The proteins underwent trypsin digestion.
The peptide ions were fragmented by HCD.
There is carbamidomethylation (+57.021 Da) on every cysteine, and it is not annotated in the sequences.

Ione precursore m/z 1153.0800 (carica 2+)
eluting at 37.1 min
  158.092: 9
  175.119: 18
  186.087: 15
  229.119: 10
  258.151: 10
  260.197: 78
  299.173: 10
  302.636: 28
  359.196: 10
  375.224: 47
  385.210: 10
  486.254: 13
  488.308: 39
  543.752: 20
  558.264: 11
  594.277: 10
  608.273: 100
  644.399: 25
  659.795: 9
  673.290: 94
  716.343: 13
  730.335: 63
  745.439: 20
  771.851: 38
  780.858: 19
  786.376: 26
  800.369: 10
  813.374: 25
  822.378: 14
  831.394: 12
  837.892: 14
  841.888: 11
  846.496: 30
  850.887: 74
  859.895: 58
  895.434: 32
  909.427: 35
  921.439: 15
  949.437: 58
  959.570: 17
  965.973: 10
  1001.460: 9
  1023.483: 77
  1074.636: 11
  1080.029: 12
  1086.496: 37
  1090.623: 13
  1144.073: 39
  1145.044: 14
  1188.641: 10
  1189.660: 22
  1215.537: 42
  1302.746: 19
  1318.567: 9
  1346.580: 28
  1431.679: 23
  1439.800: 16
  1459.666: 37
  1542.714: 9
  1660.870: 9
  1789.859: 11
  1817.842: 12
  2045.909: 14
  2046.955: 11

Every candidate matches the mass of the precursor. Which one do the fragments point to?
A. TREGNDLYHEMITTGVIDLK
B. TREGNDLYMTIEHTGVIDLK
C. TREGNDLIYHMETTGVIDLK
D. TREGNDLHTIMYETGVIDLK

The answer is A. Tally of matched b and y ions: 25 for A, 17 for B, 19 for C and 18 for D.

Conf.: 0.99
What each peak is: b10 2+ at 608.273, b6 at 673.290, y2 at 260.197, b18 2+ at 1023.483, b15-H2O 2+ at 850.887, b12 2+ at 730.335, b15 2+ at 859.895, b8 at 949.437, y3 at 375.224, b10 at 1215.537, parent-H2O 2+ at 1144.073, y4 at 488.308, b13-H2O 2+ at 771.851, b9 at 1086.496, b12 at 1459.666, b16 2+ at 909.427, y8 at 846.496, b11 at 1346.580, b7 at 786.376, y6 at 644.399, y7 at 745.439, b13 2+ at 780.858, y9 at 959.570, a8 at 921.439, b14-H2O 2+ at 822.378, y10 at 1090.623, b19 2+ at 1080.029, b16 at 1817.842, b5 at 558.264, a16 at 1789.859, b17 2+ at 965.973, internal-DL at 229.119, internal-GVID at 385.210, b13-H2O at 1542.714